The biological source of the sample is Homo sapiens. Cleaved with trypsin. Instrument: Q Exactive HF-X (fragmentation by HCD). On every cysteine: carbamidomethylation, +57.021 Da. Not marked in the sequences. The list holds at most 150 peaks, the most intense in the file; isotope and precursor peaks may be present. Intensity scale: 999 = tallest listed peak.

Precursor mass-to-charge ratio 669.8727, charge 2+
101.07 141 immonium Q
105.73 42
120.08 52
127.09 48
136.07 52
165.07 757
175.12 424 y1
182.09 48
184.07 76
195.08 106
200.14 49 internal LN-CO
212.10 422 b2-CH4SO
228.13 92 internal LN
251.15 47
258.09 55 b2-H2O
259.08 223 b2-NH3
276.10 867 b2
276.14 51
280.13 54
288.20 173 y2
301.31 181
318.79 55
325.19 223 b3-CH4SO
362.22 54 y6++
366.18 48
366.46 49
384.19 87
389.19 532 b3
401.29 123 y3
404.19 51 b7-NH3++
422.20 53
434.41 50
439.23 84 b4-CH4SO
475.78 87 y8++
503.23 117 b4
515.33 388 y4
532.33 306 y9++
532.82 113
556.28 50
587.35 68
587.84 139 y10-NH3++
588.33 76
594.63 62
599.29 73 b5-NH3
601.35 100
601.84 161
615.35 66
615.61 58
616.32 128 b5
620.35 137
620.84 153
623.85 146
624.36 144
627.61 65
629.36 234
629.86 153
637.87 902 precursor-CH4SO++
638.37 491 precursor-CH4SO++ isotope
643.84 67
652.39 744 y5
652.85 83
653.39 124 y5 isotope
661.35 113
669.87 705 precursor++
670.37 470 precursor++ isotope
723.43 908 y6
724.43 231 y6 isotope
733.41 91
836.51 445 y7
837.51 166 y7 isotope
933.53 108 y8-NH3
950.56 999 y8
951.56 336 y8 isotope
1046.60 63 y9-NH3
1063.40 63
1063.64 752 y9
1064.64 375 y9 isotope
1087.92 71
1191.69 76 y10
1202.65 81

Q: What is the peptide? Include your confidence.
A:
#1 M(ox)QLNLAHNILR: confident, 99%

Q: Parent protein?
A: Prolargin (PRELP, P51888), residues 224 to 234.

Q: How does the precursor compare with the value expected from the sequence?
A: The calculated m/z is 669.8692, so the error is +5.3 ppm.